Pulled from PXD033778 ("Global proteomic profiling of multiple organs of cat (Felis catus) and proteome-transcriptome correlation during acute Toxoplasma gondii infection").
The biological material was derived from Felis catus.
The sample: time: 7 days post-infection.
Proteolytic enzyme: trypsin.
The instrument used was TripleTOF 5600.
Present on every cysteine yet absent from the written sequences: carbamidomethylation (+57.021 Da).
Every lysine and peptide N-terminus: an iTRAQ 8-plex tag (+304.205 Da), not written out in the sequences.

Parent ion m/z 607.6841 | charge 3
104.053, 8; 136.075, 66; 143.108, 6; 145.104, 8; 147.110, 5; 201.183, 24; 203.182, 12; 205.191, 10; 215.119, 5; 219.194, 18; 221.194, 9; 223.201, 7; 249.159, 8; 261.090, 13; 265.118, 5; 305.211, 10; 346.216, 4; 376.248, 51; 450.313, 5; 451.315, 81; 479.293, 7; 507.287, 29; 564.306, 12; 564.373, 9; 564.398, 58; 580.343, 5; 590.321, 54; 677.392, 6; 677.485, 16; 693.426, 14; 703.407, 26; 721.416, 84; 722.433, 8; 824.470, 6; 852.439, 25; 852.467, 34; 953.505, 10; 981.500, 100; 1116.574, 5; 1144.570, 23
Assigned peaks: 104.053 is immonium M | 136.075 is immonium Y | 261.090 is int. ME | 305.211 is tag ion | 376.248 is b1 | 451.315 is y1 | 479.293 is a2 | 507.287 is b2 | 564.398 is y2 | 580.343 is a3 | 590.321 is b3-18 | 677.485 is y3 | 693.426 is a4 | 703.407 is b4-18 | 721.416 is b4 | 852.467 is b5 | 953.505 is a6 | 981.500 is b6 | 1116.574 is a7 | 1144.570 is b7
Interpretation: AMTLMEYLIK (99%)
PTMs: only the fixed ones; Formula: C69[13C]14H141N17[15N]2O21S2; Theoretical neutral mass: 1820.0401 Da; Precursor mass error: -5.3 ppm; Intensity explained: 78%; Backbone bonds with an ion: 8 of 9; Taxon: Felis catus